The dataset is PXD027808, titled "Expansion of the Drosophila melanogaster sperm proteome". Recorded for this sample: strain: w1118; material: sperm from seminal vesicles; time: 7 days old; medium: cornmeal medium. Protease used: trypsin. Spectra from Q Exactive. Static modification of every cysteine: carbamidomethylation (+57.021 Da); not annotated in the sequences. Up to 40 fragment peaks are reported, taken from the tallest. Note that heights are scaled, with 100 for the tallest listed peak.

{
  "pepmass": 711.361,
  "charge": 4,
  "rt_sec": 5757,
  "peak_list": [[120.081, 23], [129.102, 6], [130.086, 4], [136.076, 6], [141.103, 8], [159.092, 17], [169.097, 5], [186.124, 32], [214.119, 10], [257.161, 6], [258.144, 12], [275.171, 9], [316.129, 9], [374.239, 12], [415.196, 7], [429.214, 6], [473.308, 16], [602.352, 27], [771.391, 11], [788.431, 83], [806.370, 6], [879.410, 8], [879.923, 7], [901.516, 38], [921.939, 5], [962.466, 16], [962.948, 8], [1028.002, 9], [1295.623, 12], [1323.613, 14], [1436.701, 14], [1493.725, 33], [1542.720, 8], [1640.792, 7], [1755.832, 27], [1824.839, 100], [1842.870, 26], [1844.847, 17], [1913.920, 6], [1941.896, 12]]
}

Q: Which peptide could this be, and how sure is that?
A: NVEGQFHLHGGFLGFDSVIWEVVQK, 99%

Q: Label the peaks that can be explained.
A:
120.081  imm(F)
129.102  y1-18
130.086  y1-17
159.092  imm(W)
186.124  a2
214.119  b2
257.161  y2-18
258.144  y2-17
275.171  y2
316.129  int(WE)
374.239  y3
415.196  int(WEV)
429.214  int(IWE)
473.308  y4
602.352  y5
771.391  y6-17
788.431  y6
901.516  y7
921.939  b17^2
962.466  b18-18^2
962.948  b18-17^2
1028.002  b19^2
1295.623  a12
1323.613  b12
1436.701  b13
1493.725  b14
1640.792  b15
1755.832  b16
1824.839  b17-18
1842.870  b17
1913.920  a18
1941.896  b18

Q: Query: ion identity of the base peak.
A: That peak, m/z 1824.839, is b17-18: the first 17 residues (NVEGQFHLHGGFLGFDS), charge 1+ after loss of water.

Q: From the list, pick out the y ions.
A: y2, y3, y4, y5, y6 and y7.

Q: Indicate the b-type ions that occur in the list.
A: b2, b12, b13, b14, b15, b16, b17, b18 and b19.

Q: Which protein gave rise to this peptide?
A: Aldose 1-epimerase (Galml3, Q9VKF7), residues 107 to 131; number of other genes with the same peptide: 1.